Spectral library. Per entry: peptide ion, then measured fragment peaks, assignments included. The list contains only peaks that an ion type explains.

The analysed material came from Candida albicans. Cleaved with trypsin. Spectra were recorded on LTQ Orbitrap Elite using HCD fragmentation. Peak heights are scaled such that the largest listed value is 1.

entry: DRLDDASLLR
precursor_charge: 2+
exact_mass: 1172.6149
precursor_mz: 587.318
mz_array: [158.093, 175.120, 255.111, 500.248, 529.805, 559.361, 578.809, 615.275, 674.386, 789.417, 886.432, 902.498]
intensity_array: [0.18, 1.00, 0.43, 0.22, 0.75, 0.44, 0.19, 0.33, 0.31, 0.26, 0.19, 0.26]
assignment: ["y1-NH3", "y1", "b2-NH3", "b4", "y9²⁺", "y5", "precursor-NH3²⁺", "b5", "y6", "y7", "b8", "y8"]
Probability correct: 0.99

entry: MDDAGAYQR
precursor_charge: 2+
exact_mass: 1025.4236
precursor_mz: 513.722
mz_array: [101.072, 104.054, 136.076, 158.093, 175.120, 219.081, 247.076, 286.153, 292.131, 362.104, 449.218, 466.244, 537.282, 594.303, 665.341, 780.368, 895.395]
intensity_array: [0.13, 1.00, 0.44, 0.11, 0.59, 0.22, 0.24, 0.14, 0.09, 0.28, 0.10, 0.21, 0.12, 0.65, 0.58, 0.57, 0.51]
assignment: ["immonium Q", "immonium M", "immonium Y", "y1-NH3", "y1", "a2", "b2", "y2-NH3", "int. YQ", "b3", "y3-NH3", "y3", "y4", "y5", "y6", "y7", "y8"]
Probability correct: 0.99

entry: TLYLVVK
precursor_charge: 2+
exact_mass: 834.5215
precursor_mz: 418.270
mz_array: [129.103, 130.087, 136.076, 147.114, 185.166, 187.145, 213.161, 215.140, 228.172, 246.183, 249.161, 277.156, 345.252, 376.225, 390.241, 458.337, 621.401, 734.482]
intensity_array: [0.13, 0.09, 0.25, 0.20, 0.03, 1.00, 0.04, 0.11, 0.03, 0.22, 0.16, 0.33, 0.10, 0.16, 0.02, 0.08, 0.22, 0.03]
assignment: ["y1-H2O", "y1-NH3", "immonium Y", "y1", "int. LV-CO", "a2", "int. LV", "b2", "y2-H2O", "y2", "int. LY-CO", "int. LY", "y3", "int. YLV", "int. LYL", "y4", "y5", "y6"]
Probability correct: 0.99